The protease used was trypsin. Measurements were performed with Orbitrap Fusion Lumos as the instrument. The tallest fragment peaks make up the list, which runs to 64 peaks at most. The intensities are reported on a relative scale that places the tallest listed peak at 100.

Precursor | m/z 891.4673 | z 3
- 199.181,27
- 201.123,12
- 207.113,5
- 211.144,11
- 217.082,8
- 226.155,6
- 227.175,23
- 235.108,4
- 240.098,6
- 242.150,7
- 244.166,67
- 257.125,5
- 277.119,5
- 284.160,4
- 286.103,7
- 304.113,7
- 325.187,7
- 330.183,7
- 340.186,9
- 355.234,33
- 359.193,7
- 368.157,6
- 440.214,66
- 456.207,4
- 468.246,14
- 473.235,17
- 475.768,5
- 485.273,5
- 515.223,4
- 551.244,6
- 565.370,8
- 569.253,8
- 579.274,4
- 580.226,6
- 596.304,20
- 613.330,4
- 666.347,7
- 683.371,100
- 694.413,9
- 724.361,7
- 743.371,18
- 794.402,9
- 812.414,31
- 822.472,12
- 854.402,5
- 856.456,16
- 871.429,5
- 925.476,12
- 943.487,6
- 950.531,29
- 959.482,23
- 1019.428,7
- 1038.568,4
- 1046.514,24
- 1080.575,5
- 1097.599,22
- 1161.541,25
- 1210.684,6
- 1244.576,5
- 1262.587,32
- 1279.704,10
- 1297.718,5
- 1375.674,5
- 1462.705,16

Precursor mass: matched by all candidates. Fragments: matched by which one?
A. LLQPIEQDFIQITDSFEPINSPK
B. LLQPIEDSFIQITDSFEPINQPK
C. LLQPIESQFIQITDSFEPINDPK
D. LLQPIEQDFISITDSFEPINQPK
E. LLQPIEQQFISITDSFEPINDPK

LLQPIEQQFISITDSFEPINDPK, listed as E. Match counts for b and y ions: 6 for A, 5 for B, 15 for C, 6 for D and 20 for E.

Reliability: 0.99
Explained peaks:
244.166 → y2
359.193 → y3
473.235 → y4
683.371 → y6
812.414 → y7
959.482 → y8
1046.514 → y9
1161.541 → y10
1262.587 → y11
1375.674 → y12
1462.705 → y13
227.175 → b2
355.234 → b3
565.370 → b5
694.413 → b6
822.472 → b7
950.531 → b8
1097.599 → b9
1210.684 → b10
1297.718 → b11
226.155 → y2-H2O
456.207 → y4-NH3
666.347 → y6-NH3
794.402 → y7-H2O
1244.576 → y11-H2O
1080.575 → b9-NH3
1279.704 → b11-H2O
199.181 → a2
201.123 → int(IS)
207.113 → int(SF-CO)
211.144 → int(PI)
217.082 → int(TD)
235.108 → int(SF)
242.150 → int(LQ)
257.125 → int(QQ)
277.119 → int(FE)
286.103 → int(TDS-H2O)
304.113 → int(TDS)
325.187 → int(PIN)
340.186 → int(PIE)
440.214 → int(PIND)
468.246 → int(QPIE)
596.304 → int(PIEQQ)
743.371 → int(PIEQQF)